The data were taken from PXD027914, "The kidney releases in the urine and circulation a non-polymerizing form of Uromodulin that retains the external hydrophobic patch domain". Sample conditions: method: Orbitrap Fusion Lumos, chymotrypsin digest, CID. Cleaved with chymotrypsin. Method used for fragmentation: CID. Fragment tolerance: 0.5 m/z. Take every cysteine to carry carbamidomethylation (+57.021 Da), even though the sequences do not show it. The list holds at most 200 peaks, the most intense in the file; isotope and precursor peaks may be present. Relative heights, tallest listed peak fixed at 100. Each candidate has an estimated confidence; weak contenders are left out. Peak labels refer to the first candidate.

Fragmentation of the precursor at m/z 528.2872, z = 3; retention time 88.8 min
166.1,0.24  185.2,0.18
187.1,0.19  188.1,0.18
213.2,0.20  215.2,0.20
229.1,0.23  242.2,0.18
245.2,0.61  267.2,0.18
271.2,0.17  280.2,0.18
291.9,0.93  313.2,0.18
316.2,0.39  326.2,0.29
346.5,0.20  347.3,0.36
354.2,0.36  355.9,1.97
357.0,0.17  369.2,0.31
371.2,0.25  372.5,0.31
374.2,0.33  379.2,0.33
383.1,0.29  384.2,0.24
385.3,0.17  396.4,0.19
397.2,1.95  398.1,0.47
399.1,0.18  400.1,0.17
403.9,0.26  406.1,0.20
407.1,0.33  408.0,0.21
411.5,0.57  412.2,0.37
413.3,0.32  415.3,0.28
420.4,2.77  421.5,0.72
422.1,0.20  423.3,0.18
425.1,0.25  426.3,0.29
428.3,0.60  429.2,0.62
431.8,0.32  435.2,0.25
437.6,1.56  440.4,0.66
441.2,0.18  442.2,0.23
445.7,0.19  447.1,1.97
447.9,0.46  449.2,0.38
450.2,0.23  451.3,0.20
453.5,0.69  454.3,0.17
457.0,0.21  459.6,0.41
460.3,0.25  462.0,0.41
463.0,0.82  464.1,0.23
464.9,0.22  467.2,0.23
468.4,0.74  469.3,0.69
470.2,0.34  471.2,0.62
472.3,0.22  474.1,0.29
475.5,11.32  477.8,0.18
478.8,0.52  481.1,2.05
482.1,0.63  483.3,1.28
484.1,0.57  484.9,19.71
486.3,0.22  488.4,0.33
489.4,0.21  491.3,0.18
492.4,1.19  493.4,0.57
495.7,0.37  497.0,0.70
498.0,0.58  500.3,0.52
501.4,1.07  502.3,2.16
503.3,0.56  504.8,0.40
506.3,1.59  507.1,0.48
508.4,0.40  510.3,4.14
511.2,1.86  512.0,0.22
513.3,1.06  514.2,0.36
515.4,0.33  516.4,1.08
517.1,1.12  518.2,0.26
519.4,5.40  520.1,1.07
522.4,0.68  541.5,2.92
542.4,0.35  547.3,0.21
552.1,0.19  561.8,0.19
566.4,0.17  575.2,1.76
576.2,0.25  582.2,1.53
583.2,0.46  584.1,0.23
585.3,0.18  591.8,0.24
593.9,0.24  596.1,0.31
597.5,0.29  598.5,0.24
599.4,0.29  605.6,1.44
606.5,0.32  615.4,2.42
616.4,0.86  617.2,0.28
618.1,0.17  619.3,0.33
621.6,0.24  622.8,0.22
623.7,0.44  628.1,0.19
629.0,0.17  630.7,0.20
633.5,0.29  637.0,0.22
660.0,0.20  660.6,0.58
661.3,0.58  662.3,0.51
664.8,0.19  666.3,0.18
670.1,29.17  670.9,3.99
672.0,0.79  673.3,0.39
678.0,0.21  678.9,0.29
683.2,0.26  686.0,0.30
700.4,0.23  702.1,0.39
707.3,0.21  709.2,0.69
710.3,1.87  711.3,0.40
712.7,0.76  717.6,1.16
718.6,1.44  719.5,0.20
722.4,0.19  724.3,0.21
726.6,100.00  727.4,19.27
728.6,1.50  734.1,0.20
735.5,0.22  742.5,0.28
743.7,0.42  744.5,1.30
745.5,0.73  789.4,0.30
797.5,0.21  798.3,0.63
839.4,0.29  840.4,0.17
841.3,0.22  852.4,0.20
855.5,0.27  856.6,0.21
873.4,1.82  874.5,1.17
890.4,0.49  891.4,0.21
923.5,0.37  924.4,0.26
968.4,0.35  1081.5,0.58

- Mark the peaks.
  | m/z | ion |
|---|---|
| 420.4 | b(7)^2 |
| 475.5 | b(8)-18^2 |
| 484.9 | b(8)^2 |
| 502.3 | y(4) |
| 503.3 | y(4) 13C |
| 541.5 | b(9)^2 |
| 615.4 | y(5) |
| 616.4 | y(5) 13C |
| 670.1 | b(11)^2 |
| 726.6 | b(12)^2 |

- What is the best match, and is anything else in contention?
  {"RNPDVQEEIKEIL": "99%"}